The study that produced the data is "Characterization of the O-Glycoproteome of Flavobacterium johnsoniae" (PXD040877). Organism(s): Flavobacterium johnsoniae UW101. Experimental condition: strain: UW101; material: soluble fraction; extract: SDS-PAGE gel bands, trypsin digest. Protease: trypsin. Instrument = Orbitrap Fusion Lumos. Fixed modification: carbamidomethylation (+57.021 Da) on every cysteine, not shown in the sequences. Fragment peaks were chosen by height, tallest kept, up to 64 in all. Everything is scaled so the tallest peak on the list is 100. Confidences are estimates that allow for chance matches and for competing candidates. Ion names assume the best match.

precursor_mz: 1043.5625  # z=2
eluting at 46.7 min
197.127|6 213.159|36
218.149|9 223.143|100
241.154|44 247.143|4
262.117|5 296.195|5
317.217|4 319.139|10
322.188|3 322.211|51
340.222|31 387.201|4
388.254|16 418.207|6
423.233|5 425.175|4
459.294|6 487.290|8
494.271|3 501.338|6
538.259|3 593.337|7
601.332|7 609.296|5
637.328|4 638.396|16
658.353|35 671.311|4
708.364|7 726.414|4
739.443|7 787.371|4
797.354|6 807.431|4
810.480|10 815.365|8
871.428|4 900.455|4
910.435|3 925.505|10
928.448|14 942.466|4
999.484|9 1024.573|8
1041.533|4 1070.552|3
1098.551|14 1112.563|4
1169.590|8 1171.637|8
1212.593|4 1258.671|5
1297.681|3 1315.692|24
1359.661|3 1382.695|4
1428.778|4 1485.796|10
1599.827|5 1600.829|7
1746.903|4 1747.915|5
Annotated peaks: 218.15 = y2 +AK, 317.22 = y3 +V, 388.25 = y4 +A, 501.34 = y5 +I, 638.40 = y6 +H, 739.44 = y7 +T, 810.48 = y8 +A, 925.51 = y9 +D, 1024.57 = y10 +V, 1171.64 = y11 +F, 1258.67 = y12 +S, 1315.69 = y13 +G, 1428.78 = y14 +L, 1485.80 = y15 +G, 1746.90 = y17 +FN, 241.15 = b2 +[Delta:H(2)C(2)]-IT, 340.22 = b3 +V, 487.29 = b4 +F, 601.33 = b5 +N, 658.35 = b6 +G, 1297.68 = y13-H2O, 223.14 = b2-H2O, 322.21 = b3-H2O, 213.16 = a2, 459.29 = a4, 247.14 = int(VF), 262.12 = int(FN), 319.14 = int(FNG), 322.19 = int(HIA), 418.21 = int(VFNG), 423.23 = int(ATHI), 425.18 = int(DATH), 1747.92 = y17 isotope
Peptide call: [Delta:H(2)C(2)]-ITVFNGLGSFVDATHIAVAK
Confidence: probable, 90%
Alternative assignments: -
PTMs: an acetaldehyde adduct on the N-terminus
Precursor mass error: -7.4 ppm
From protein: Dihydrolipoyl dehydrogenase (Fjoh_2133, A5FI10)
Location: 108-127
Precursor neutral mass: 2085.110 Da
Order taken from the database: I1-T2, A19-K20